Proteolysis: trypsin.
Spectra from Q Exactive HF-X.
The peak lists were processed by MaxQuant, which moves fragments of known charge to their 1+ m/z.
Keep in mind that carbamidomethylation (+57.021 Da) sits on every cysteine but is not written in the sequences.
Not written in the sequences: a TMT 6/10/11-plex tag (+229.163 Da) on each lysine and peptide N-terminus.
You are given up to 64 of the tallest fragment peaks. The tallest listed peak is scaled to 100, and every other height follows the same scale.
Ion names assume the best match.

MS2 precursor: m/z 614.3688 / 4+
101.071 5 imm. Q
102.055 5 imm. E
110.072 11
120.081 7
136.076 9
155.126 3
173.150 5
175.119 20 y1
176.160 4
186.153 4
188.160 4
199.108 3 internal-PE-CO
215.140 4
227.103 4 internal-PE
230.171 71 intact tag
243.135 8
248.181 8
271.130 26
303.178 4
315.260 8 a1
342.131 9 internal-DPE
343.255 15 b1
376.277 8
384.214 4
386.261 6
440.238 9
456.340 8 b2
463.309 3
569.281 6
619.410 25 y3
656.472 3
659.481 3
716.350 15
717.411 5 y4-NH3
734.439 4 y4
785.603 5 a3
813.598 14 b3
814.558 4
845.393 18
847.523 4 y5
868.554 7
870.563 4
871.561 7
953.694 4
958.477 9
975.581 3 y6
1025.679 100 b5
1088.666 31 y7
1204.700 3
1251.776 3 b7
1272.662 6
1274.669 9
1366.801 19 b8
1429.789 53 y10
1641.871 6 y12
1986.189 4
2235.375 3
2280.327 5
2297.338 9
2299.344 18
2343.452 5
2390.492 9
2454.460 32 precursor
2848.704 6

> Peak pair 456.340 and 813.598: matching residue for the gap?
The spacing of 357.258 matches lysine (K) with a TMT 6/10/11-plex tag, whose residue mass is 357.258.

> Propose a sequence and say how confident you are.
IIKPDPEDLQLDKSR (prob. 99%)

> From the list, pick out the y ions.
y1, y3, y4, y5, y6, y7, y10 and y12.

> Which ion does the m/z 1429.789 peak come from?
The ion at m/z 1429.789 is y10, corresponding to the last 10 residues (PEDLQLDKSR), charge 1+.